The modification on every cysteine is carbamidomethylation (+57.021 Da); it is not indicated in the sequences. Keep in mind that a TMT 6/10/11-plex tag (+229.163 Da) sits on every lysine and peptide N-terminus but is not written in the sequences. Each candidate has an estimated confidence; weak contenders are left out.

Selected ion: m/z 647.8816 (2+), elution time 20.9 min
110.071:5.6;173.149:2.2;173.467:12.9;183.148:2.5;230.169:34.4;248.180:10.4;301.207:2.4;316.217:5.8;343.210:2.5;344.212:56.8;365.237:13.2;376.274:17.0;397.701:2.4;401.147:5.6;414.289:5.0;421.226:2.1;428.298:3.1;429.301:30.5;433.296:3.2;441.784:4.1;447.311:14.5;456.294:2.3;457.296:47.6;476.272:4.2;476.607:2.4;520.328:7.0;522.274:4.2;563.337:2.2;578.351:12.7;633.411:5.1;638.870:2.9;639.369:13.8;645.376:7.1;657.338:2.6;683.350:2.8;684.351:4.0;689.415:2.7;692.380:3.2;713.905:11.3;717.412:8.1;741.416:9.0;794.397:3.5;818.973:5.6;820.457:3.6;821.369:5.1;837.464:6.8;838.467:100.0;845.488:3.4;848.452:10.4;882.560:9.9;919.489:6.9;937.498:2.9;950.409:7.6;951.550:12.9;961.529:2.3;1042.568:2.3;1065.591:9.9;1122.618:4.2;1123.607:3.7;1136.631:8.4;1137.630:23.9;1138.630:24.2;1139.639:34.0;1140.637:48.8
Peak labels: {"y1": 376.27, "y2": 447.31, "y3": 578.35, "y4": 741.42, "y5": 838.47, "y6": 951.55, "b1": 344.21, "b2": 457.30, "b4": 717.41, "b5": 848.45, "b6": 919.49, "a1": 316.22, "a2": 429.30, "a4": 689.42, "a5": 820.46, "precursor-H2O(2+)": 638.87, "precursor-NH3(2+)": 639.37, "whole tag": 230.17}
Proposed sequence: NLPYMAK
P(correct): 0.99
Monoisotopic mass: 1293.7521 Da; Mass error: -2.6 ppm; Matched intensity: 53%; Bond coverage: 6 of 6; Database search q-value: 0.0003; Protein match: Mitogen-activated protein kinase (CTHT_0063880, G0SEI6); Species: Chaetomium thermophilum; Neutral mass: 1293.749 Da; Order not fixed by the main ion series: none

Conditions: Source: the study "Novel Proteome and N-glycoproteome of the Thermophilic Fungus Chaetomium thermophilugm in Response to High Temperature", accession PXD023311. The sample originates from Thermochaetoides thermophila. The study asks how the thermophilic fungus Chaetomium thermophilum adapts to high temperature. Mycelia grown for 3 days at the minimum, optimum and maximum growth temperatures (30, 50 and 55 °C) were compared by TMT-labelled quantitative proteomics and HILIC-enriched N-glycoproteomics. Experimental condition: strain: CGMCC 3.17990; material: mycelium; medium: CCM medium; time: 3 days growth; temperature: 30, 50 and 55 °C mixed in one TMT set; fraction: 6. Digestion protease: trypsin. How were the spectra acquired? On Q Exactive Plus, using HCD.